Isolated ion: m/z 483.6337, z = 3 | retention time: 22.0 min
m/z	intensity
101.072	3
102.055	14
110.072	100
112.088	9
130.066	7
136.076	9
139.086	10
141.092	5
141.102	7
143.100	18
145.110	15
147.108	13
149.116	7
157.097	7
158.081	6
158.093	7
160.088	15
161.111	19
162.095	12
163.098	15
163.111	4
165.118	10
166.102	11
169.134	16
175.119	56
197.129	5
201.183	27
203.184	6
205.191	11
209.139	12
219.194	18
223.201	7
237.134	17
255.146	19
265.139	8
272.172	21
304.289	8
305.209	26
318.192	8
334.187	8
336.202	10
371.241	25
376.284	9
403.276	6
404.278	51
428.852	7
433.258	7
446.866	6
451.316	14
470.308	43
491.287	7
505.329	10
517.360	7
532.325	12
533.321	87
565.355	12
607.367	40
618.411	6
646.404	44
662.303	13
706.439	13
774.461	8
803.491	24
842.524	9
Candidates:
1. (+304.21)-VEIPVHVVPR - high, 99%
PTMs: an iTRAQ 8-plex tag on the N-terminus | Chemical formula: C60[13C]7H113N18[15N]O16 | Precursor mass error: -1.7 ppm
Fragment assignments: 102.055 (immonium E); 110.072 (immonium H); 112.088 (immonium R-NH3); 158.093 (y(1)-NH3+); 169.134 (internal PV-CO); 175.119 (y(1)+); 197.129 (internal PV); 209.139 (internal VH-CO); 237.134 (internal VH); 255.146 (y(2)-NH3+); 272.172 (y(2)+); 334.187 (internal PVH); 336.202 (internal VHV); 371.241 (y(3)+); 376.284 (a(1)+); 404.278 (b(1)+); 433.258 (internal PVHV); 470.308 (y(4)+); 505.329 (a(2)+); 532.325 (internal PVHVV); 533.321 (b(2)+); 607.367 (y(5)+); 618.411 (a(3)+); 646.404 (b(3)+); 706.439 (y(6)+); 803.491 (y(7)+); 842.524 (b(5)+)

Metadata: The sample originates from Acanthochromis polyacanthus. Sample conditions: material: whole brain; time: juvenile, 5 weeks old; extract: protein, tryptic peptides, SCX fractionated; mixed channels: control and elevated CO2 (short-term, long-term, inter-generational) for sensitive and tolerant parental phenotypes. Cleaved with trypsin. Spectrometer: Q Exactive HF.